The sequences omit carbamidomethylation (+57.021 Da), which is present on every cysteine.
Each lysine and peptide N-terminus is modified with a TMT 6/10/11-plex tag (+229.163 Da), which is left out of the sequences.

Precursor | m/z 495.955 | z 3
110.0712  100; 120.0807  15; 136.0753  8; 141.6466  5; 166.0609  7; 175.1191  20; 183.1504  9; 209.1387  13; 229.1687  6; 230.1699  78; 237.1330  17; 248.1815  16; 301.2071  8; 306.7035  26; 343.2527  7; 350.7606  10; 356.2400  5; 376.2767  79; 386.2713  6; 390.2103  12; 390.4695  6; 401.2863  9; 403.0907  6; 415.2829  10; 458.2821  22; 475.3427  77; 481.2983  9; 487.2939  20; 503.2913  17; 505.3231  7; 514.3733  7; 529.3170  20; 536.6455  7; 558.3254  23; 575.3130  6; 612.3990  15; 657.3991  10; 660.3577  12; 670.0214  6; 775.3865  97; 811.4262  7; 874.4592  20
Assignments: 376.2767 (y1 +K); 475.3427 (y2 +V); 612.3990 (y3 +H); 306.7035 (y3(2+)); 356.2400 (y4(2+) +V); 343.2527 (b1 +I); 458.2821 (b2 +D); 529.3170 (b3 +A); 660.3577 (b4 +M); 775.3865 (b5 +D); 874.4592 (b6 +V); 209.1387 (internal-VH-CO); 237.1330 (internal-VH); 110.0712 (imm H); 230.1699 (intact tag)
Proposed sequence: IDAMDVHVK (99%)
Modified residues: only the fixed ones
Calculated monoisotopic mass: 1484.8427 Da
Share of listed intensity explained: 68%
From protein: Prolow-density lipoprotein receptor-related protein 1 (LRP1, Q07954)
Protein positions: 3902-3910
Stretches of unproven order: none

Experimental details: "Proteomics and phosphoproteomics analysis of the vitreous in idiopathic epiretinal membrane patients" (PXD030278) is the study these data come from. Sample species: Homo sapiens. The sample: material: vitreous humor. Digestion: trypsin. Acquisition details: instrument Orbitrap Exploris 480, fragmentation HCD.